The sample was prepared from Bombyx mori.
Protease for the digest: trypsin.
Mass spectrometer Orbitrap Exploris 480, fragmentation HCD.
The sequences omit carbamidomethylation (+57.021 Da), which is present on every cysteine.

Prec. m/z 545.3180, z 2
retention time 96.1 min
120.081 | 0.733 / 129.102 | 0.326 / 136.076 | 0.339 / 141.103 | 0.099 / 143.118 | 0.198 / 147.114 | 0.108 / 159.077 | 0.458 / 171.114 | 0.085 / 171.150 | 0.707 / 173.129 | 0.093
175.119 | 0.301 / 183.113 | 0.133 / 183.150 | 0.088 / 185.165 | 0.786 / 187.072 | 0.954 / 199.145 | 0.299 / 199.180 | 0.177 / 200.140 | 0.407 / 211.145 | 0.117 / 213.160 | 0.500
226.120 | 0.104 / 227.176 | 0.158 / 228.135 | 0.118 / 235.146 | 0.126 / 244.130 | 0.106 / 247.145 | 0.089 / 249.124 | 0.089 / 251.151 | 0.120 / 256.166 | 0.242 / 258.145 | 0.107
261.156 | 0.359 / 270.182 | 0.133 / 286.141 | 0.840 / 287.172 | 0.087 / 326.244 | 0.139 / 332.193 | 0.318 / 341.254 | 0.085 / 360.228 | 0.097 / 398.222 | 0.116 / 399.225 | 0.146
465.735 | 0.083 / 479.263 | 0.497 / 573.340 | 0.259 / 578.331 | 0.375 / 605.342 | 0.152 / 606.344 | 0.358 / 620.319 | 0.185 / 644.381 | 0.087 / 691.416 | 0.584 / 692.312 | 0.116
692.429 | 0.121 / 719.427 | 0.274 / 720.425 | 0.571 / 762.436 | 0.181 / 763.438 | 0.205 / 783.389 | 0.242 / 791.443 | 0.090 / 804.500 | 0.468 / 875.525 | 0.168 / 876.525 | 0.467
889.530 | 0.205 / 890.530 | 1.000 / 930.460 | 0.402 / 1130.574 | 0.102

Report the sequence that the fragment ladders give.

Precursor (2+) at m/z 545.3180: neutral mass 1088.621 Da.

The y ladder begins at 19.018 (water plus a proton) and is read from the C-terminus:
y1 147.114: +128.096 = K
y2 261.156: +114.042 = N
y3 332.193: +71.037 = A
y4 479.263: +147.070 = F
y5 578.331: +99.068 = V
y6 691.416: +113.085 = L/I
y7 804.500: +113.084 = L/I
Last y ion to whole peptide (MH+): 285.13 = tentatively E + R, or V + W, order unknown

b ladder, starting at 1.007 for a proton, read from the N-terminus:
b ion 187.072: +186.065 = tentatively W, or A + D, or E + G, order unknown
b ion 286.141: +99.069 = V
b ion 399.225: +113.084 = L/I

The steps fix {186.065}VLLVFANK, where a mass stands for residues that they leave open. Leu and Ile weigh the same, so both are written L.

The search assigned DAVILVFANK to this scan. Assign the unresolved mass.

186.065 Da is DA, whose residues add up to 186.064.
Whole peptide: calculated 1088.623 Da, measured 1088.621.

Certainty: 0.99
Assignments:
m/z 120.081: imm F
m/z 129.102: y1-H2O
m/z 147.114: y1
m/z 159.077: a2
m/z 187.072: b2
m/z 244.130: y2-NH3
m/z 258.145: a3
m/z 261.156: y2
m/z 286.141: b3
m/z 326.244: int(VIL)
m/z 332.193: y3
m/z 360.228: int(LVF)
m/z 399.225: b4
m/z 479.263: y4
m/z 578.331: y5
m/z 691.416: y6
m/z 804.500: y7